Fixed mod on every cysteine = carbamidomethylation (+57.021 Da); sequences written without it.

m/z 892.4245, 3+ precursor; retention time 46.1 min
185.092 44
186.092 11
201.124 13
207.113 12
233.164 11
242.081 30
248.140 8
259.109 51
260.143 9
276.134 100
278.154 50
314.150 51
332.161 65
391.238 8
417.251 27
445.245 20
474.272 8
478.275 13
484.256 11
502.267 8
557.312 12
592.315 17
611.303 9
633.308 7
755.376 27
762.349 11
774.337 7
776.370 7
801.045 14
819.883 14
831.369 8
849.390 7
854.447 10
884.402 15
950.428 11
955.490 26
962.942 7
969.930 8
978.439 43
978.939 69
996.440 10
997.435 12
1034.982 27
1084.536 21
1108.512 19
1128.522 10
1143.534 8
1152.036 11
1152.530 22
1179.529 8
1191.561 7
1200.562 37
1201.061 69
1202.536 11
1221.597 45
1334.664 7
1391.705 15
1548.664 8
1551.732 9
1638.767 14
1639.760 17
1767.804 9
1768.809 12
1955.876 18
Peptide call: FQPSFLGMESCGIHETVYNSIMK (very strong)
PTMs: only the fixed ones | Precursor error: +10.7 ppm | Intensity explained: 81% | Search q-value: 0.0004 | Observed mass: 2674.252 Da | Termini: one end was not made by the enzyme
Labelled peaks:
185.092 44 internal PS
186.092 11 unassigned
201.124 13 internal TV
207.113 12 unassigned
233.164 11 unassigned
242.081 30 unassigned
248.140 8 a(2)
259.109 51 b(2)-17
260.143 9 y(2)-18
276.134 100 b(2)
278.154 50 y(2)
314.150 51 internal PSF-18
332.161 65 internal PSF
391.238 8 y(3)
417.251 27 unassigned
445.245 20 internal PSFL
474.272 8 unassigned
478.275 13 y(4)
484.256 11 unassigned
502.267 8 internal PSFLG
557.312 12 unassigned
592.315 17 y(5)
611.303 9 y(10)^2
633.308 7 internal PSFLGM
755.376 27 y(6)
762.349 11 unassigned
774.337 7 unassigned
776.370 7 y(13)^2
801.045 14 unassigned
819.883 14 y(14)^2
831.369 8 unassigned
849.390 7 unassigned
854.447 10 y(7)
884.402 15 y(15)^2
950.428 11 unassigned
955.490 26 y(8)
962.942 7 unassigned
969.930 8 y(17)-17^2
978.439 43 y(17)^2
978.939 69 y(17)^2 M+1
996.440 10 unassigned
997.435 12 unassigned
1034.982 27 y(18)^2
1084.536 21 y(9)
1108.512 19 y(19)^2
1128.522 10 unassigned
1143.534 8 y(20)-17^2
1152.036 11 y(20)^2
1152.530 22 y(20)^2 M+1
1179.529 8 unassigned
1191.561 7 y(21)-18^2
1200.562 37 y(21)^2
1201.061 69 y(21)^2 M+1
1202.536 11 unassigned
1221.597 45 y(10)
1334.664 7 y(11)
1391.705 15 y(12)
1548.664 8 unassigned
1551.732 9 y(13)
1638.767 14 y(14)
1639.760 17 y(14) M+1
1767.804 9 y(15)
1768.809 12 y(15) M+1
1955.876 18 y(17)

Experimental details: Sample details: material: dried whole insect powder. Proteins were digested with trypsin. The measurements were made on Q Exactive HF.